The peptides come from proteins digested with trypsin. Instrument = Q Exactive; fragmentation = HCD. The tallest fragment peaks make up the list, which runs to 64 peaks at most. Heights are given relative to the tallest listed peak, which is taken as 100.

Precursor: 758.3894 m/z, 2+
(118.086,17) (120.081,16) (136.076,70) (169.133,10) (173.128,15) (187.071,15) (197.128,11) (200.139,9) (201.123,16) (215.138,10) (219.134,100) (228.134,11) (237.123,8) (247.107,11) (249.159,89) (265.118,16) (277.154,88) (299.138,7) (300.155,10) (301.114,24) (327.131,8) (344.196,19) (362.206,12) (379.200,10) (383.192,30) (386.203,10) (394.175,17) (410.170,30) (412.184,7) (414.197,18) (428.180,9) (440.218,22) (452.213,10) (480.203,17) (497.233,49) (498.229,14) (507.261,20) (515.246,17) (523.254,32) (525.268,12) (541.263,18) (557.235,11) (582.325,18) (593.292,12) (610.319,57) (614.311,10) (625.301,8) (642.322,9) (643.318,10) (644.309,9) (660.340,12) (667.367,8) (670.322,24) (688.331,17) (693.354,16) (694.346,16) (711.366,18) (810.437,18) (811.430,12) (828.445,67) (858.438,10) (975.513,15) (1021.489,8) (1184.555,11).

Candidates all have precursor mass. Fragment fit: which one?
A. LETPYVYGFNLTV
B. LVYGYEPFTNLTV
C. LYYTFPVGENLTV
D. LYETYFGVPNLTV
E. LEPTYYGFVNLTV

Best fit: C
Matches (b and y ions) = 3 for A, 3 for B, 9 for C, 4 for D and 3 for E.

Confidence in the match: 0.99
Marked peaks:
- y1, 118.09
- imm(F), 120.08
- imm(Y), 136.08
- int PV-CO, 169.13
- int GE, 187.07
- int PV, 197.13
- int NL-CO, 200.14
- y2-H2O, 201.12
- int LT, 215.14
- y2, 219.13
- int NL, 228.13
- int YT-CO, 237.12
- int YT-H2O, 247.11
- a2, 249.16
- int YT, 265.12
- b2, 277.15
- int YY-CO, 299.14
- int GEN, 301.11
- int YY, 327.13
- int FPV, 344.20
- int PVGE, 383.19
- int YTF-H2O, 394.18
- int YYT-H2O, 410.17
- int YTF, 412.18
- int GENL, 414.20
- int YYT, 428.18
- b3, 440.22
- int PVGEN, 497.23
- b4-H2O, 523.25
- b4, 541.26
- int PVGENL, 610.32
- y6-H2O, 614.31
- a5, 660.34
- b5-H2O, 670.32
- b5, 688.33
- y8-H2O, 810.44
- y8, 828.45
- y9, 975.51
- b10, 1184.56